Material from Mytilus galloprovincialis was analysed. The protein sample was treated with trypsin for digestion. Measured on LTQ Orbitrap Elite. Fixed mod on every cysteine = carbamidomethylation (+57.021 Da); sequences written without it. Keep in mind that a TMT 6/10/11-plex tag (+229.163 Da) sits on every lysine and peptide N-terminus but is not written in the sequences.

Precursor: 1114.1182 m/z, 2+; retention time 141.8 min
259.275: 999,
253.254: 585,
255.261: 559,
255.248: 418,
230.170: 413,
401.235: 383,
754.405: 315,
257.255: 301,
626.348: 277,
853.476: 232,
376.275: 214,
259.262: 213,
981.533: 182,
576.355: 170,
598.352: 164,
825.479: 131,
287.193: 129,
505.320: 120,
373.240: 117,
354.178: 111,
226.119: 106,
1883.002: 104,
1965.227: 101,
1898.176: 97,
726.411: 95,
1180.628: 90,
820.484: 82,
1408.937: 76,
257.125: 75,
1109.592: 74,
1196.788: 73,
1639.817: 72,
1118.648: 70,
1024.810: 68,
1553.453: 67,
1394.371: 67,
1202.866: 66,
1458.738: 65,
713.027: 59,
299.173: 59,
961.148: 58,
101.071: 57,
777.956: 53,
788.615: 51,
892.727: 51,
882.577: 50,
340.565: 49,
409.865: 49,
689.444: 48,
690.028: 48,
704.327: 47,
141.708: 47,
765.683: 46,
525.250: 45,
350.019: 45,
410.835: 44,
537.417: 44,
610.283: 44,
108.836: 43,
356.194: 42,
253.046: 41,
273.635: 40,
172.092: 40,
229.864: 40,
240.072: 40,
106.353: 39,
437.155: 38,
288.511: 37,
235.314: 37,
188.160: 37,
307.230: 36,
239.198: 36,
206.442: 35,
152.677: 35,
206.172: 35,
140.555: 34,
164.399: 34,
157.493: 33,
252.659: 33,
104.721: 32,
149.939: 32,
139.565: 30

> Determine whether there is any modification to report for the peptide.
No, there is none to report.

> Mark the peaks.
* 101.071 = imm. Q
* 230.170 = cleaved tag
* 287.193 = b1
* 299.173 = internal QAV
* 354.178 = internal PQQ
* 356.194 = internal QQV
* 373.240 = a2
* 376.275 = y1
* 401.235 = b2
* 505.320 = y2
* 576.355 = y3
* 598.352 = a4
* 626.348 = b4
* 689.444 = y4
* 726.411 = a5
* 754.405 = b5
* 820.484 = y5
* 825.479 = a6
* 853.476 = b6
* 981.533 = b7
* 1109.592 = b8
* 1118.648 = y8
* 1180.628 = b9

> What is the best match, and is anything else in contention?
* GNPQQVQQAVQMIAEK (confidence 0.99)